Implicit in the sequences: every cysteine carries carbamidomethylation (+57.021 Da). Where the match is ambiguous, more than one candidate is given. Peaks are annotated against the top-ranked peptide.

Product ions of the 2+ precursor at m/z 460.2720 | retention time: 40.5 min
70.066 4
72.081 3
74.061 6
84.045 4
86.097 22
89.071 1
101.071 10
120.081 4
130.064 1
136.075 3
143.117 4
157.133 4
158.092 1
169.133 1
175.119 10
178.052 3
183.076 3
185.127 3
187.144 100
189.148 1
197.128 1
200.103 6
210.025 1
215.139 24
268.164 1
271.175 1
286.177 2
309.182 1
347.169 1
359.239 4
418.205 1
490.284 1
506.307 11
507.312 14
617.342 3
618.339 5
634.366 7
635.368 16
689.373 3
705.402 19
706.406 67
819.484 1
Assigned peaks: 175.119 = y1, 359.239 = y3, 506.307 = y4, 634.366 = y5, 705.402 = y6, 215.139 = b2, 286.177 = b3, 158.092 = y1-17, 271.175 = y2-17, 617.342 = y5-17, 197.128 = b2-18, 268.164 = b3-18, 74.061 = a1, 187.144 = a2, 157.133 = internal-LA-28, 185.127 = internal-LA, 200.103 = internal-AQ, 347.169 = internal-AQF, 418.205 = internal-AQFA, 84.045 = imm Q-17, 86.097 = imm L/I, 101.071 = imm Q, 120.081 = imm F
Best hit: TLAQFALR (prob. 99%)
Theoretical neutral mass: 918.5287 Da
Explained intensity: 65%
From protein: Oxidoreductase (RAM_01445, A0A9R0U5Q6)
Taxon: Amycolatopsis mediterranei
Residues the ladder does not order: T1-L2, A6-L7

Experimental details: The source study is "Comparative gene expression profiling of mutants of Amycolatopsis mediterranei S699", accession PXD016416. Species sampled: Amycolatopsis mediterranei S699. Sample conditions: material: cells. Digestion protease: trypsin. The mass spectrometer used for acquisition was Q Exactive.